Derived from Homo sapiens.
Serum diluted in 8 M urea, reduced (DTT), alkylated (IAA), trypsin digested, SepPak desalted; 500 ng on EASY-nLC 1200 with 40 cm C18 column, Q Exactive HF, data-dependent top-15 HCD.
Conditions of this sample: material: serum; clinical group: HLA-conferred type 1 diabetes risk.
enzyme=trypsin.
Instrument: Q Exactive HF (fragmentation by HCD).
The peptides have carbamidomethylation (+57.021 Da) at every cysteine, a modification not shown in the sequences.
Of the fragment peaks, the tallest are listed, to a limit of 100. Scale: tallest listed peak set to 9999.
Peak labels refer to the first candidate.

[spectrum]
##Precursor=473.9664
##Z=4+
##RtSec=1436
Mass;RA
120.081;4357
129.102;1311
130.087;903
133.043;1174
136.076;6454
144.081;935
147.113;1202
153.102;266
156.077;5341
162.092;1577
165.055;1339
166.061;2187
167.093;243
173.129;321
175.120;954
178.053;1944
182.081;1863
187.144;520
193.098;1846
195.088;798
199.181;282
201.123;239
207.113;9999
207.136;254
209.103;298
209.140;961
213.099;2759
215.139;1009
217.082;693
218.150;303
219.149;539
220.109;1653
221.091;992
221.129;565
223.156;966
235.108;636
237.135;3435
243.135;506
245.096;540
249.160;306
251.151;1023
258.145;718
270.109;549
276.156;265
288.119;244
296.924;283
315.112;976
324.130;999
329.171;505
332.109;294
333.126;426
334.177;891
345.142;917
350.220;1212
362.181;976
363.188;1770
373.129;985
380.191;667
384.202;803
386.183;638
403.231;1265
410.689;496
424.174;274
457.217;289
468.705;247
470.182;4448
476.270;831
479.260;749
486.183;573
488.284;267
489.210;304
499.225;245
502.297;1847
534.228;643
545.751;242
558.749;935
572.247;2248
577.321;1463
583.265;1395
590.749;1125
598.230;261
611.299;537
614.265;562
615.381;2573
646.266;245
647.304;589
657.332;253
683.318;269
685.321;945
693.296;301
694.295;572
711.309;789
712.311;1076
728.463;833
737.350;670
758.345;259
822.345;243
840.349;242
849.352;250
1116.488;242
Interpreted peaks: {"y1+": 156.077, "y2+": 213.099, "y3+": 373.129, "y4+": 470.182, "y5+": 583.265, "y6+": 712.311, "y8++": 468.705, "y10++": 590.749, "b2+": 235.108, "b3+": 334.177, "y2-H2O+": 195.088, "y6-H2O+": 694.295, "y10-CH4SO+": 1116.488, "y10-CH4SO++": 558.749, "y11-H2O++": 646.266, "a2+": 207.113, "internal-PCG": 315.112, "internal-VHL": 350.220, "internal-HLE-H2O": 362.181, "internal-HLE": 380.191, "internal-FVH": 384.202, "internal-VHLE": 479.260, "internal-PM(+15.99)SHE": 598.230, "Imm-F": 120.081, "Imm-C(cam)": 133.043}
Putative peptide: SFVHLEPM(+15.99)SHELPCGH
Assignment confidence: moderate, 75%
Other contenders: SFVHLEP(+15.99)MSHELPCGH (very weak, 20%)
From protein: Alpha-2-macroglobulin (A2M, P01023); Location: 457-472